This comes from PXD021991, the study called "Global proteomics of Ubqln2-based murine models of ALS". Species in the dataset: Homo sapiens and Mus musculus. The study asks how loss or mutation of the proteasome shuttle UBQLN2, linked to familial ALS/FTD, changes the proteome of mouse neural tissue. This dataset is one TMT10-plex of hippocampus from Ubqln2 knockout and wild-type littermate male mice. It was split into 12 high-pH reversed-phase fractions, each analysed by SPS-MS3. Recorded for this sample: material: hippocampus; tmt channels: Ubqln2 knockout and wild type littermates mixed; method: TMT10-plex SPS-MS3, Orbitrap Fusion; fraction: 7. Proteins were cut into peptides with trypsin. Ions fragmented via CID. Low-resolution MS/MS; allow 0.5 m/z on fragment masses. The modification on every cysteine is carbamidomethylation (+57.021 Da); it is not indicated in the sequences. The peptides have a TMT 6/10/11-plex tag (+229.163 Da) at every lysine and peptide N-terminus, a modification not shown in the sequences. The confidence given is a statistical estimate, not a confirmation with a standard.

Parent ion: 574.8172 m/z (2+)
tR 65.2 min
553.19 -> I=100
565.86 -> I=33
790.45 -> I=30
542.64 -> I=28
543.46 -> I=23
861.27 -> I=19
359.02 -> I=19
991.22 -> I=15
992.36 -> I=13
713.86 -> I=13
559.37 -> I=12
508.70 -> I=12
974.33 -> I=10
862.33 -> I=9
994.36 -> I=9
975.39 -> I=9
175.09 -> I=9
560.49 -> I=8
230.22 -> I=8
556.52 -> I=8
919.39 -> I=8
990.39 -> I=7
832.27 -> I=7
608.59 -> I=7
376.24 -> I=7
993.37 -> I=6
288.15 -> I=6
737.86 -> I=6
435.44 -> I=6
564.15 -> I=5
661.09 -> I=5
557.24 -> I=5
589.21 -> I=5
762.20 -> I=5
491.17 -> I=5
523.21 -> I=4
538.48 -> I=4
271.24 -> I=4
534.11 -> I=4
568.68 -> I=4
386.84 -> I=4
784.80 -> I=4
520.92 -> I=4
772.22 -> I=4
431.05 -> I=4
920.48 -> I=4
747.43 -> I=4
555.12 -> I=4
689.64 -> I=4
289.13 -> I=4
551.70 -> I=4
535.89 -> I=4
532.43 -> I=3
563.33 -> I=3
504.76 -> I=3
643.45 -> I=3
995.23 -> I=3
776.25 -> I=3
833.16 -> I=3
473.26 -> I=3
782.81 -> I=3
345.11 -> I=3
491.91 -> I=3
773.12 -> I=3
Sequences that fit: {"SGWTEALR": 0.95}
Chemical formula: C48[13C]4H82N13[15N]O15
Calculated monoisotopic mass: 1147.6189 Da
Precursor mass error: +0.9 ppm
Explained intensity: 27%
Backbone bonds with an ion: 6 of 7
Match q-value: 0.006
Order taken from the database: G2-W3
Matched peaks:
175.09,y1
288.15,y2
359.02,y3
565.86,precursor-H2O++
589.21,y5
661.09,b4
772.22,b5-H2O
790.45,b5
832.27,y7
833.16,y7 isotope
861.27,b6
862.33,b6 isotope
974.33,b7